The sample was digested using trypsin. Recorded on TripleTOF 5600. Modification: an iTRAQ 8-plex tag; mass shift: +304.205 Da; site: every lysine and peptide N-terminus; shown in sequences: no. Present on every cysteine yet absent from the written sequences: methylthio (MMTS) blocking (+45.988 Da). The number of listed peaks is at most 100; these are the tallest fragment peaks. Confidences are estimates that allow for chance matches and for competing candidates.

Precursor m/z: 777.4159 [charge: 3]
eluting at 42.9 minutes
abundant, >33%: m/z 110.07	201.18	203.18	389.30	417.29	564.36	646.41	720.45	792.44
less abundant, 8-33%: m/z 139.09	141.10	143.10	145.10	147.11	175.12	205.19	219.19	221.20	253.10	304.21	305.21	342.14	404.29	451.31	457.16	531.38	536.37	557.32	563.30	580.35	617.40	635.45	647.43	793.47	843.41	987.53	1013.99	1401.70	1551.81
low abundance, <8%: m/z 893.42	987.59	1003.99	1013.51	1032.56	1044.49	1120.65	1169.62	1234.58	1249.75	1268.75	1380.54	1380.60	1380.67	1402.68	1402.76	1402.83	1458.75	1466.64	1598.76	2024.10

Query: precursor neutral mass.
By the relation M = (m/z − 1.00728) × 3, M is 2329.226 Da.

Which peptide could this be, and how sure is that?
LLDPEDISVDHPDEK
Match confidence: 99%

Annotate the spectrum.
  110.07 imm. H
  451.31 y1+
  457.16 int DPED
  531.38 b2+
  563.30 y7-H2O++
  580.35 y2+
  646.41 b3+
  792.44 y4+
  987.53 b6+
  1169.62 b8-H2O+
  1458.75 y10+